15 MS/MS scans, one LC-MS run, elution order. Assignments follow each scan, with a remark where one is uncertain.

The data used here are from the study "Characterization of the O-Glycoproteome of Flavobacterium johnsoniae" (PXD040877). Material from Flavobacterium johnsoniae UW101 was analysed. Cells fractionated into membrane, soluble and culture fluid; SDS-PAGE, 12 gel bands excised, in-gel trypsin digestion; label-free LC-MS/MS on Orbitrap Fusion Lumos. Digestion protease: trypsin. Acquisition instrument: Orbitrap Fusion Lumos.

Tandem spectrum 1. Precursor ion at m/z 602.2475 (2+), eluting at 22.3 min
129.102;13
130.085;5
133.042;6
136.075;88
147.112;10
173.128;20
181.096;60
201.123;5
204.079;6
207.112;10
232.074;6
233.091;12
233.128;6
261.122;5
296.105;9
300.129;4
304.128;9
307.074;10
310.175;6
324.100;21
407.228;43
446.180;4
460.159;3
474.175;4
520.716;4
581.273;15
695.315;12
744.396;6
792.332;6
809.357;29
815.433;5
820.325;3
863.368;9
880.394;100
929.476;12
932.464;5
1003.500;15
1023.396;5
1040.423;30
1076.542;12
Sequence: YC[Carbamidomethyl]ANNC[Propionamide]PYK
Certainty: fairly high, 90%
Runners-up: none
Monoisotopic mass: 1202.4849 Da
Explained intensity: 70%
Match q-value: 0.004
Assignments:
129.102;13 y1-18
130.085;5 y1-17
133.042;6 imm. C(cam)
136.075;88 imm. Y
147.112;10 y1
173.128;20 ?
181.096;60 ?
201.123;5 ?
204.079;6 internal C[Carbamidomethyl]A-28
207.112;10 ?
232.074;6 internal C[Carbamidomethyl]A
233.091;12 ?
233.128;6 internal PY-28
261.122;5 internal PY
296.105;9 a2
300.129;4 internal ANN
304.128;9 ?
307.074;10 ?
310.175;6 y2
324.100;21 b2
407.228;43 y3
446.180;4 ?
460.159;3 internal C[Carbamidomethyl]ANN
474.175;4 internal ANNC[Propionamide]
520.716;4 y8^2
581.273;15 y4
695.315;12 y5
744.396;6 ?
792.332;6 y6-17
809.357;29 y6
815.433;5 ?
820.325;3 ?
863.368;9 y7-17
880.394;100 y7
929.476;12 ?
932.464;5 ?
1003.500;15 ?
1023.396;5 y8-17
1040.423;30 y8
1076.542;12 ?

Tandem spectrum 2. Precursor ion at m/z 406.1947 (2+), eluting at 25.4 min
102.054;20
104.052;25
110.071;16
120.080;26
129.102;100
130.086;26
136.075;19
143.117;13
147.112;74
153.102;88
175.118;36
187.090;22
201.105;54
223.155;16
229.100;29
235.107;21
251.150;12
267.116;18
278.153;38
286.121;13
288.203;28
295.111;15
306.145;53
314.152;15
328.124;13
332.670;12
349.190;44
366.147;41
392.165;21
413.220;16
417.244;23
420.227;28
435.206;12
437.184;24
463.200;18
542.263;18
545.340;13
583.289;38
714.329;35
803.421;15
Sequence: PMYAAMK
Certainty: high, 99%
Runners-up: none
Monoisotopic mass: 810.3768 Da
Explained intensity: 59%
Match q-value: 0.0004
Assignments:
102.054;20 ?
104.052;25 imm. M
110.071;16 ?
120.080;26 ?
129.102;100 y1-18
130.086;26 y1-17
136.075;19 imm. Y
143.117;13 ?
147.112;74 y1
153.102;88 ?
175.118;36 ?
187.090;22 ?
201.105;54 a2
223.155;16 ?
229.100;29 b2
235.107;21 ?
251.150;12 ?
267.116;18 ?
278.153;38 y2
286.121;13 ?
288.203;28 ?
295.111;15 ?
306.145;53 internal YAA
314.152;15 ?
328.124;13 ?
332.670;12 ?
349.190;44 y3
366.147;41 internal MYA
392.165;21 b3
413.220;16 ?
417.244;23 ?
420.227;28 y4
435.206;12 a4
437.184;24 internal MYAA
463.200;18 b4
542.263;18 ?
545.340;13 ?
583.289;38 y5
714.329;35 y6
803.421;15 ?

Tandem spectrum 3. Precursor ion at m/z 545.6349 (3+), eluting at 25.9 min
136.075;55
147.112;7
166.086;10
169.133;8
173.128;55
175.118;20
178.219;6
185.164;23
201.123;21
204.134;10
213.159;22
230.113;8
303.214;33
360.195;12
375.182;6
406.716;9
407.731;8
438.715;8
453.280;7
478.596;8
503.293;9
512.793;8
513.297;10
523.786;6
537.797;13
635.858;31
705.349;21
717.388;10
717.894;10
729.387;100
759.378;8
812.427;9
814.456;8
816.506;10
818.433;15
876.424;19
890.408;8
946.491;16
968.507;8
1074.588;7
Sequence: SLYPVKQIGETDKR isolated at M+1
Certainty: high, 99%
Runners-up: none
Monoisotopic mass: 1632.8835 Da
Explained intensity: 49%
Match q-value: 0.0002
Assignments:
136.075;55 imm. Y
147.112;7 ?
166.086;10 ?
169.133;8 ?
173.128;55 a2
175.118;20 y1
178.219;6 ?
185.164;23 ?
201.123;21 b2
204.134;10 ?
213.159;22 ?
230.113;8 ?
303.214;33 y2
360.195;12 ?
375.182;6 ?
406.716;9 ?
407.731;8 ?
438.715;8 ?
453.280;7 internal PVKQ
478.596;8 y12^3
503.293;9 ?
512.793;8 ?
513.297;10 ?
523.786;6 ?
537.797;13 y9^2
635.858;31 y11^2
705.349;21 y6
717.388;10 y12^2
717.894;10 y12^2 isotope
729.387;100 ?
759.378;8 ?
812.427;9 ?
814.456;8 ?
816.506;10 ?
818.433;15 y7
876.424;19 ?
890.408;8 ?
946.491;16 y8
968.507;8 ?
1074.588;7 y9

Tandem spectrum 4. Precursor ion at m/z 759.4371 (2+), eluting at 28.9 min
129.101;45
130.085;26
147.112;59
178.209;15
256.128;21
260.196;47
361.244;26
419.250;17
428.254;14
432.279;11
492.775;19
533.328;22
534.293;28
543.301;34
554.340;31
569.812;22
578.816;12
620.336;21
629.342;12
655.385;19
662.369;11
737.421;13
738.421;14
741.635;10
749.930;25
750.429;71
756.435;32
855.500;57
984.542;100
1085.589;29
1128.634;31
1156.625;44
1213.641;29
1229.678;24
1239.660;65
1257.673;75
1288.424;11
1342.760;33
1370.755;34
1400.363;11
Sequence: RVQGITTVETATIK isolated at M+1
Certainty: high, 99%
Runners-up: none
Monoisotopic mass: 1515.8621 Da
Explained intensity: 91%
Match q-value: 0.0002
Assignments:
129.101;45 y1-18
130.085;26 y1-17
147.112;59 y1
178.209;15 ?
256.128;21 ?
260.196;47 y2
361.244;26 y3
419.250;17 b8-18^2
428.254;14 b8^2
432.279;11 y4
492.775;19 b9^2
533.328;22 y5
534.293;28 b10-18^2
543.301;34 b10^2
554.340;31 b5
569.812;22 b11-18^2
578.816;12 b11^2
620.336;21 b12-18^2
629.342;12 b12^2
655.385;19 b6
662.369;11 y6
737.421;13 ?
738.421;14 b7-18
741.635;10 ?
749.930;25 p-18^2
750.429;71 p-18^2 isotope
756.435;32 b7
855.500;57 b8
984.542;100 b9
1085.589;29 b10
1128.634;31 a11
1156.625;44 b11
1213.641;29 ?
1229.678;24 a12
1239.660;65 b12-18
1257.673;75 b12
1288.424;11 ?
1342.760;33 y13-18
1370.755;34 b13
1400.363;11 ?

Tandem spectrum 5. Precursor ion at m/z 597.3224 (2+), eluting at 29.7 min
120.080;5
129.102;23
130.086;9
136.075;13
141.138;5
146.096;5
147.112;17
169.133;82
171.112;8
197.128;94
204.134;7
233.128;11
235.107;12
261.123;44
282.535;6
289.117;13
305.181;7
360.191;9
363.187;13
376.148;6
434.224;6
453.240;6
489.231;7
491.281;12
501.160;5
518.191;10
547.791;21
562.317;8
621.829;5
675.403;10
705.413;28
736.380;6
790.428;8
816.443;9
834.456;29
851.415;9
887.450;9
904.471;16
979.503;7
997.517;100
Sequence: [Delta:H(2)C(2)]-VAYETLKTDK
Certainty: low, 45%
Runners-up: none
Assignments:
120.080;5 ?
129.102;23 y1-18
130.086;9 y1-17
136.075;13 imm. Y
141.138;5 ?
146.096;5 ?
147.112;17 y1
169.133;82 a2
171.112;8 ?
197.128;94 b2
204.134;7 ?
233.128;11 ?
235.107;12 internal AY
261.123;44 ?
282.535;6 ?
289.117;13 ?
305.181;7 ?
360.191;9 b3
363.187;13 y3
376.148;6 ?
434.224;6 ?
453.240;6 ?
489.231;7 b4
491.281;12 y4
501.160;5 ?
518.191;10 ?
547.791;21 ?
562.317;8 ?
621.829;5 ?
675.403;10 ?
705.413;28 y6
736.380;6 ?
790.428;8 ?
816.443;9 y7-18
834.456;29 y7
851.415;9 ?
887.450;9 ?
904.471;16 ?
979.503;7 y8-18
997.517;100 y8

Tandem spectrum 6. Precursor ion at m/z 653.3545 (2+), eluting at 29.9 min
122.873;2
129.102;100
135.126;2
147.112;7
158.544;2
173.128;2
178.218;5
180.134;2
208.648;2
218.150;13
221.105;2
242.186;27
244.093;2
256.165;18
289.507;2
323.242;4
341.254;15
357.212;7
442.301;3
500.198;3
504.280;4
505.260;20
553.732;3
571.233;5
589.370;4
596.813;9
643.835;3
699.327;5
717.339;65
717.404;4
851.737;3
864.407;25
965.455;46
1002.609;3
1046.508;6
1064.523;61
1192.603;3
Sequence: IKVTFPN[Deamidated]GTEAK
Certainty: high, 98%
Runners-up: none
Monoisotopic mass: 1304.6976 Da
Explained intensity: 85%
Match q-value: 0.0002
Assignments:
122.873;2 ?
129.102;100 y1-18
135.126;2 ?
147.112;7 y1
158.544;2 ?
173.128;2 ?
178.218;5 ?
180.134;2 ?
208.648;2 ?
218.150;13 y2
221.105;2 ?
242.186;27 b2
244.093;2 ?
256.165;18 ?
289.507;2 ?
323.242;4 b3-18
341.254;15 b3
357.212;7 ?
442.301;3 b4
500.198;3 internal PN[Deamidated]GTE
504.280;4 ?
505.260;20 y5
553.732;3 ?
571.233;5 internal PN[Deamidated]GTEA
589.370;4 b5
596.813;9 y11^2
643.835;3 ?
699.327;5 y7-18
717.339;65 y7
717.404;4 ?
851.737;3 ?
864.407;25 y8
965.455;46 y9
1002.609;3 ?
1046.508;6 y10-18
1064.523;61 y10
1192.603;3 ?

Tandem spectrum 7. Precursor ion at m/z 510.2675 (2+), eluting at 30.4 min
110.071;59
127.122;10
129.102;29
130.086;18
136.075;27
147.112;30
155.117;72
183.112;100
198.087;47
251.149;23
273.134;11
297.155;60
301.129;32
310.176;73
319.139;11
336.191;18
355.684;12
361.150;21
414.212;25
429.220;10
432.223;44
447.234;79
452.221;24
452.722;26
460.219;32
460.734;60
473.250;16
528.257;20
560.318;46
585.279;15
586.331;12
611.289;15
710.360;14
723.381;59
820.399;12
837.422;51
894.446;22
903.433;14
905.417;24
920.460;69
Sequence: not identified

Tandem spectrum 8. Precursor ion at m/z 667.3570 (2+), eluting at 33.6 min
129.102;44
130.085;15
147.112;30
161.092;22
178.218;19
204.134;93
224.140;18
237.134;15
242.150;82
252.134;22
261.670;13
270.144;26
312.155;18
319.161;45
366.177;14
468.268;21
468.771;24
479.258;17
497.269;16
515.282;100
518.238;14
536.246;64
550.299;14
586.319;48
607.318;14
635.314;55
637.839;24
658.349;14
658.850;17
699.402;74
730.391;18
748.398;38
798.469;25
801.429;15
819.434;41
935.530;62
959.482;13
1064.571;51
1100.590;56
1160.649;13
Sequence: [Acetyl]-NIEHVLAPVDGK
Certainty: medium, 80%
Runners-up: none
Assignments:
129.102;44 y1-18
130.085;15 y1-17
147.112;30 y1
161.092;22 ?
178.218;19 ?
204.134;93 y2
224.140;18 ?
237.134;15 internal HV
242.150;82 a2
252.134;22 b2-18
261.670;13 ?
270.144;26 b2
312.155;18 internal PVD
319.161;45 y3
366.177;14 internal EHV
468.268;21 y9^2
468.771;24 y9^2 isotope
479.258;17 internal IEHV
497.269;16 y5-18
515.282;100 y5
518.238;14 b4-18
536.246;64 b4
550.299;14 ?
586.319;48 y6
607.318;14 a5
635.314;55 b5
637.839;24 ?
658.349;14 p-18^2
658.850;17 p-17^2
699.402;74 y7
730.391;18 b6-18
748.398;38 b6
798.469;25 y8
801.429;15 b7-18
819.434;41 b7
935.530;62 y9
959.482;13 ?
1064.571;51 y10
1100.590;56 ?
1160.649;13 ?

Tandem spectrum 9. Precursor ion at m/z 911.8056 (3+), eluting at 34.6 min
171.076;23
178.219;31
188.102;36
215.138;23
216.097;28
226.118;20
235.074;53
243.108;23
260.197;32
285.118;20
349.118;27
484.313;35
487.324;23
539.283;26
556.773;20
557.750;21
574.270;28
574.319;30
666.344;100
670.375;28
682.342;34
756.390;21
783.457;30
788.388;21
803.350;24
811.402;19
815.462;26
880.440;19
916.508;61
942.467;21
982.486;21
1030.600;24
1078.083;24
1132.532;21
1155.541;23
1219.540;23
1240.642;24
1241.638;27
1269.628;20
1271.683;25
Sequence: M[Oxidation]SNIDTERQQIKNQITLQENALK isolated at M+2
Certainty: fairly high, 90%
Runners-up: none
Monoisotopic mass: 2730.3970 Da
Explained intensity: 30%
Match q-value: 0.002
Assignments:
171.076;23 b2-64
178.219;31 ?
188.102;36 ?
215.138;23 ?
216.097;28 ?
226.118;20 ?
235.074;53 b2
243.108;23 ?
260.197;32 y2
285.118;20 b3-64
349.118;27 b3
484.313;35 ?
487.324;23 ?
539.283;26 ?
556.773;20 ?
557.750;21 ?
574.270;28 ?
574.319;30 y5
666.344;100 ?
670.375;28 ?
682.342;34 ?
756.390;21 ?
783.457;30 ?
788.388;21 ?
803.350;24 ?
811.402;19 ?
815.462;26 y7
880.440;19 ?
916.508;61 y8
942.467;21 ?
982.486;21 ?
1030.600;24 ?
1078.083;24 ?
1132.532;21 ?
1155.541;23 b10-64
1219.540;23 b10
1240.642;24 ?
1241.638;27 ?
1269.628;20 ?
1271.683;25 y11

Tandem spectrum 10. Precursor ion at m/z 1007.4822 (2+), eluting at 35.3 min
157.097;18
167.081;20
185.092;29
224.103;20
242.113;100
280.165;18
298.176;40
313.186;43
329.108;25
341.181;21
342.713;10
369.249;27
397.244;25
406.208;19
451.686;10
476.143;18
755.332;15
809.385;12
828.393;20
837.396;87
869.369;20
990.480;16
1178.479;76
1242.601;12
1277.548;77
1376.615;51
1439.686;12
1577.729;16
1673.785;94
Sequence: [Acetyl]-AAGVPSIVVGDHNYGEGSSR
Certainty: very low, 35%
Runners-up: none
Assignments:
157.097;18 a2
167.081;20 b2-18
185.092;29 b2
224.103;20 b3-18
242.113;100 b3
280.165;18 internal PSI-18
298.176;40 internal PSI
313.186;43 a4
329.108;25 ?
341.181;21 b4
342.713;10 ?
369.249;27 internal IVVG
397.244;25 internal VPSI
406.208;19 y4
451.686;10 ?
476.143;18 ?
755.332;15 y7
809.385;12 ?
828.393;20 y16-18^2
837.396;87 y16^2
869.369;20 y8
990.480;16 ?
1178.479;76 y11
1242.601;12 b13-17
1277.548;77 y12
1376.615;51 y13
1439.686;12 ?
1577.729;16 ?
1673.785;94 y16

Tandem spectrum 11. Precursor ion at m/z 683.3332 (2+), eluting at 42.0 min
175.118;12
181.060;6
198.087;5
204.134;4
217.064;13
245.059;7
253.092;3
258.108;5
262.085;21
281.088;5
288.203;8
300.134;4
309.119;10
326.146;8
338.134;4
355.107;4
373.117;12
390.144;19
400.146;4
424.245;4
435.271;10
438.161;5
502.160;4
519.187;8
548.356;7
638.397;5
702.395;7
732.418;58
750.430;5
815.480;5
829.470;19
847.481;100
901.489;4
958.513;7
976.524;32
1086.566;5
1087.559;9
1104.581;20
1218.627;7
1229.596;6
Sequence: M[Oxidation]NQEPW[Oxidation]LFLR
Certainty: medium, 75%
Runners-up: none
Assignments:
175.118;12 y1
181.060;6 ?
198.087;5 b2-64
204.134;4 ?
217.064;13 ?
245.059;7 b2-17
253.092;3 ?
258.108;5 internal QE
262.085;21 b2
281.088;5 ?
288.203;8 y2
300.134;4 internal PW[Oxidation]
309.119;10 ?
326.146;8 b3-64
338.134;4 ?
355.107;4 ?
373.117;12 b3-17
390.144;19 b3
400.146;4 ?
424.245;4 y6^2
435.271;10 y3
438.161;5 ?
502.160;4 b4-17
519.187;8 b4
548.356;7 y4
638.397;5 ?
702.395;7 ?
732.418;58 ?
750.430;5 y5
815.480;5 ?
829.470;19 ?
847.481;100 y6
901.489;4 ?
958.513;7 y7-18
976.524;32 y7
1086.566;5 y8-18
1087.559;9 y8-17
1104.581;20 y8
1218.627;7 y9
1229.596;6 ?

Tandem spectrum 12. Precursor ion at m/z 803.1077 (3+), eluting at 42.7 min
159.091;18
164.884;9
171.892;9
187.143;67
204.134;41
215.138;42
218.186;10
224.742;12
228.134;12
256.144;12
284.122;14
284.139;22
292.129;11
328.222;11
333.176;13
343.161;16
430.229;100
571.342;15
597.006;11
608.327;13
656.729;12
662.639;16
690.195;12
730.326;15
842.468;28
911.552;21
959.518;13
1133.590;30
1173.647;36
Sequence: TLLKDINLFDVYQGNKLPEGK isolated at M+2
Certainty: high, 99%
Runners-up: none
Monoisotopic mass: 2404.3002 Da
Explained intensity: 71%
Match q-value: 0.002
Assignments:
159.091;18 ?
164.884;9 ?
171.892;9 ?
187.143;67 a2
204.134;41 y2
215.138;42 b2
218.186;10 ?
224.742;12 ?
228.134;12 internal IN
256.144;12 ?
284.122;14 internal PEG
284.139;22 ?
292.129;11 internal YQ
328.222;11 b3
333.176;13 y3
343.161;16 internal DIN
430.229;100 y4
571.342;15 b5
597.006;11 ?
608.327;13 ?
656.729;12 ?
662.639;16 ?
690.195;12 ?
730.326;15 ?
842.468;28 y8
911.552;21 b8
959.518;13 ?
1133.590;30 y10
1173.647;36 b10

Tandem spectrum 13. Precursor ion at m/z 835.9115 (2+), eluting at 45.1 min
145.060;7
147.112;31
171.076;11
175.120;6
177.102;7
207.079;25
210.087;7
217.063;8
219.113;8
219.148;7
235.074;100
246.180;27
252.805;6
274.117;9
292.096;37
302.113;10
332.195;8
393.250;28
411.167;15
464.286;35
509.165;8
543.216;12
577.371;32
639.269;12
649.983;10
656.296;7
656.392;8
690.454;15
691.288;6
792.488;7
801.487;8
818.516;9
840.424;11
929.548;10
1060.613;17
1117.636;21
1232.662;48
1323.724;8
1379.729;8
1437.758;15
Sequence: M[Oxidation]SGFN[Deamidated]GNQQILAFVK
Certainty: fairly high, 90%
Runners-up: none
Monoisotopic mass: 1669.8134 Da
Explained intensity: 74%
Assignments:
145.060;7 internal SG
147.112;31 y1
171.076;11 b2-64
175.120;6 ?
177.102;7 ?
207.079;25 a2
210.087;7 ?
217.063;8 b2-18
219.113;8 internal AF
219.148;7 ?
235.074;100 b2
246.180;27 y2
252.805;6 ?
274.117;9 ?
292.096;37 b3
302.113;10 ?
332.195;8 internal LAF
393.250;28 y3
411.167;15 ?
464.286;35 y4
509.165;8 ?
543.216;12 ?
577.371;32 y5
639.269;12 ?
649.983;10 ?
656.296;7 ?
656.392;8 ?
690.454;15 y6
691.288;6 ?
792.488;7 ?
801.487;8 y7-17
818.516;9 y7
840.424;11 ?
929.548;10 y8-17
1060.613;17 y9
1117.636;21 y10
1232.662;48 y11
1323.724;8 ?
1379.729;8 y12
1437.758;15 ?

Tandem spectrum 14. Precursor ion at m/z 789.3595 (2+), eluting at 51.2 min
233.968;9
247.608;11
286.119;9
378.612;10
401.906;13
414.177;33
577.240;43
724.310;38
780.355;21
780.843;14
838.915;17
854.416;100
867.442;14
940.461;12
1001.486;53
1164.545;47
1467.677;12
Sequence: [Acetyl]-WGQYFPNFGTYR
Certainty: low, 40%
Runners-up: none
Assignments:
233.968;9 ?
247.608;11 ?
286.119;9 b2
378.612;10 ?
401.906;13 ?
414.177;33 b3
577.240;43 b4
724.310;38 b5
780.355;21 p-18^2
780.843;14 p-17^2
838.915;17 ?
854.416;100 y7
867.442;14 ?
940.461;12 ?
1001.486;53 y8
1164.545;47 y9
1467.677;12 ?

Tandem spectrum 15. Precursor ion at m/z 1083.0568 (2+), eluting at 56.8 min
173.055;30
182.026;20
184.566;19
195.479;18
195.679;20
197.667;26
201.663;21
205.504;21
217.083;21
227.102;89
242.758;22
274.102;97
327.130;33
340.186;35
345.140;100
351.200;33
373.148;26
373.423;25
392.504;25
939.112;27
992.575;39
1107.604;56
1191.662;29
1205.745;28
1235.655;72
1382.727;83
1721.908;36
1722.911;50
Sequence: TDGAVPEIFGAN[Deamidated]YNTLLAGIK
Certainty: fairly high, 90%
Runners-up: none
Monoisotopic mass: 2164.1052 Da
Explained intensity: 67%
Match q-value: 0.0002
Assignments:
173.055;30 internal DG
182.026;20 ?
184.566;19 ?
195.479;18 ?
195.679;20 ?
197.667;26 ?
201.663;21 ?
205.504;21 ?
217.083;21 b2
227.102;89 internal PE
242.758;22 ?
274.102;97 b3
327.130;33 b4-18
340.186;35 internal PEI
345.140;100 b4
351.200;33 ?
373.148;26 ?
373.423;25 ?
392.504;25 ?
939.112;27 ?
992.575;39 y9
1107.604;56 y10
1191.662;29 ?
1205.745;28 ?
1235.655;72 y12
1382.727;83 y13
1721.908;36 y16
1722.911;50 y16 isotope